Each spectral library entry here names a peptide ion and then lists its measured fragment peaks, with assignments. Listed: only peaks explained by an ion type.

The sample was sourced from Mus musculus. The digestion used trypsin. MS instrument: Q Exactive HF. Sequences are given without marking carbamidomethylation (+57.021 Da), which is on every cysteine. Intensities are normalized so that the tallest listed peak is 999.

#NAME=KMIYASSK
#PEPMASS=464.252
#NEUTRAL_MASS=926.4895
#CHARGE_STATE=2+
m/z	I	annotation
129.102	999	y(1)-H2O
130.086	162	y(1)-NH3
136.076	277	imm. Y
147.113	200	y(1)
234.145	143	y(2)
321.177	292	y(3)
392.214	269	y(4)
555.278	531	y(5)
668.361	760	y(6)
781.390	121	b(7)
799.400	877	y(7)
927.496	296	parent
$$$$
Confidence: high